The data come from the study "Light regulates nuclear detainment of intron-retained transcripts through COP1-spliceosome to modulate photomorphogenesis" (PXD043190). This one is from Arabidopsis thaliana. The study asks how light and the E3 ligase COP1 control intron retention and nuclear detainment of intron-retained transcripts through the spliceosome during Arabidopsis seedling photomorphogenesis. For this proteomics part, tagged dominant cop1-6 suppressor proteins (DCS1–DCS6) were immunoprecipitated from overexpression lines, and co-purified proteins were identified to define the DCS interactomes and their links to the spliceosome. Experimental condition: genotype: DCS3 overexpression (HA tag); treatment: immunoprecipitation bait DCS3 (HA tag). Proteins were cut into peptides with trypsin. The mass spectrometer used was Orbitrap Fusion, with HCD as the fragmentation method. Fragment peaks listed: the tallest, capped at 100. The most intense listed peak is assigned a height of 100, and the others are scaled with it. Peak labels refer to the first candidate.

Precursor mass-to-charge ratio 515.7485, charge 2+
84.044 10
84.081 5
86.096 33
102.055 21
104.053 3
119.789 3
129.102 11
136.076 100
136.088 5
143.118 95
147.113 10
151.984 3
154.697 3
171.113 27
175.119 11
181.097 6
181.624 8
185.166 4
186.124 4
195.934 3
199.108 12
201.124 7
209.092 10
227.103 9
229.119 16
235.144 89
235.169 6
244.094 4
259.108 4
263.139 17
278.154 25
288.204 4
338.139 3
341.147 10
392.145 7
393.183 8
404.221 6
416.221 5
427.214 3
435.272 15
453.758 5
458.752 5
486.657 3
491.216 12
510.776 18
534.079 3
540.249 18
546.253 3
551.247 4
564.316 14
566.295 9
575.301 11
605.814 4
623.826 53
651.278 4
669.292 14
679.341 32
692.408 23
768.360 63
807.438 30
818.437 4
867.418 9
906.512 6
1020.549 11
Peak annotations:
- 136.076: imm(Y)
- 235.144: a2
- 768.360: y6
- 278.154: y2
- 102.055: imm(E)
- 540.249: y4
- 263.139: b2
- 669.292: y5
- 491.216: internal VEFD
- 129.102: y1-H2O
- 147.113: y1
- 84.044: imm(E-H2O)
- 393.183: y3
- 392.145: internal EFD
- 84.081: imm(K-NH3)
- 651.278: y5-H2O
- 104.053: imm(M)
Candidates, best first:
* YVVEFDMK (confidence 99%)
Calculated monoisotopic mass: 1029.4841 Da
Precursor mass error: -1.6 ppm
Bond coverage: 6 of 7
Order not shown by the fragments: Y1-V2
Probably mixed in: GLEPENVDKEFLR [z=3] - b2 171.113, y1 175.119, y2 288.204, y3 435.272, y4 564.316, y5 692.408, y6 807.438, y8 1020.549